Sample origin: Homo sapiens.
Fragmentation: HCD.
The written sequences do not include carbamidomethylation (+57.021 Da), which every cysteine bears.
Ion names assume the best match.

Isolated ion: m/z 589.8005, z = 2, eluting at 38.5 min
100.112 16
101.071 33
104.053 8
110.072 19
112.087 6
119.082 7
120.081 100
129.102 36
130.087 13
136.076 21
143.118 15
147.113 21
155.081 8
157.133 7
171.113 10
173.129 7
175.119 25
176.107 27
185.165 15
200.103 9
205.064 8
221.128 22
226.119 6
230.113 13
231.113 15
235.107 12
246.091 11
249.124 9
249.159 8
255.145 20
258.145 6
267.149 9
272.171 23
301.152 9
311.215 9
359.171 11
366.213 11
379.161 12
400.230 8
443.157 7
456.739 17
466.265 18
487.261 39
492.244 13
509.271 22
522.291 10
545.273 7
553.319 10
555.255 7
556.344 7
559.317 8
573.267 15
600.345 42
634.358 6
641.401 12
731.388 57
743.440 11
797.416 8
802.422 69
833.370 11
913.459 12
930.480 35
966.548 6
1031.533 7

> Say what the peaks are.
y1 175.119, y2 272.171, y3 400.230, y4 487.261, y5 600.345, y6 731.388, y7 802.422, y8 930.480, y9 1031.533, b2 249.124, y2-NH3 255.145, y8-NH3 913.459, y8-H2O^2+ 456.739, b2-H2O 231.113, b3-H2O 359.171, a2 221.128, internal QA 200.103, internal QP 226.119, internal TQ 230.113, internal TQA 301.152, immonium Q 101.071, immonium M 104.053, immonium R-NH3 112.087, immonium F 120.081

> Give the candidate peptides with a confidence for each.
FTQAMLSQPR (confident)

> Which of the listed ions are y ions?
y1, y2, y3, y4, y5, y6, y7, y8 and y9.

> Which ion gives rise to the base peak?
The identity of the m/z 120.081 peak is immonium F: the immonium ion of phenylalanine.